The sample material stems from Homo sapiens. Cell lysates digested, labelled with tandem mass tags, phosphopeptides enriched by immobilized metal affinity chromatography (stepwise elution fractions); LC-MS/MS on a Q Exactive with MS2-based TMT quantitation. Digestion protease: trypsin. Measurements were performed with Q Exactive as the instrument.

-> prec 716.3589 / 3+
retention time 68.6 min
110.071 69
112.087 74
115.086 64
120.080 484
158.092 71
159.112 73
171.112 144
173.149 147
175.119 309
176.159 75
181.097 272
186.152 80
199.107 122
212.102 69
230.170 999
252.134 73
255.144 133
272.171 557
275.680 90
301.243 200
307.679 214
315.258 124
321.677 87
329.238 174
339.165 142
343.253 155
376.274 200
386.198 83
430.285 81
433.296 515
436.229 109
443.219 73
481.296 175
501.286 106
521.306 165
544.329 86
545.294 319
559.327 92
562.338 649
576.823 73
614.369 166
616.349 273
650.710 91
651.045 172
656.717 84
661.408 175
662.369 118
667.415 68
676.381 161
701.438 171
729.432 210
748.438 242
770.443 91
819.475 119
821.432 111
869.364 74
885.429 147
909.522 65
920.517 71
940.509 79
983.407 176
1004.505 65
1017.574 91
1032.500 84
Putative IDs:
* (+229.16)-VM(+15.99)S(+79.97)PENFPTASVEGK(+229.16) [probable, 90%]
Modified residues: a TMT 6/10/11-plex tag on the N-terminus, oxidation on M2, phosphorylation on S3 and a TMT 6/10/11-plex tag on K15
Calculated monoisotopic mass: 2146.0423 Da
Precursor error: +5.8 ppm
Share of listed intensity explained: 44%
Peak labels: 376.274 y(1)+, 433.296 y(2)+, 562.338 y(3)+, 661.408 y(4)+, 748.438 y(5)+, 819.475 y(6)+, 920.517 y(7)+, 1017.574 y(8)+, 329.238 b(1)+, 869.364 b(5)+, 983.407 b(6)+, 544.329 y(3)-H2O+, 545.294 b(3)-H3PO4+, 885.429 b(6)-H3PO4+, 1032.500 b(7)-H3PO4+, 301.243 a(1)+, 120.080 F immonium, 230.170 cleaved tag